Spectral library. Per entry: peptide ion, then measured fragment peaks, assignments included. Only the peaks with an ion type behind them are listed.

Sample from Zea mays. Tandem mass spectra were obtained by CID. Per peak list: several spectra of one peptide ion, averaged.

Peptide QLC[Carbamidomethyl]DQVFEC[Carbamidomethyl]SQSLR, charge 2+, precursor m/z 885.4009
385.153 116 "b3-NH3"
402.172 184 "b3"
500.179 152 "b4-NH3"
503.289 100 "y4"
517.204 176 "b4"
590.316 271 "y5"
628.230 404 "b5-NH3"
645.251 127 "b5"
716.336 124 "a6"
727.297 327 "b6-NH3"
744.327 102 "b6"
750.343 321 "y6"
764.810 127 "y12²⁺"
874.366 164 "b7-NH3"
876.381 823 "prec-H2O²⁺"
876.886 1000 "prec-NH3²⁺"
879.387 704 "y7"
891.386 153 "b7"
892.400 102 "b7 M+1"
1008.458 90 "y8-H2O"
1026.452 828 "y8"
1125.517 149 "y9"
Match probability: 99%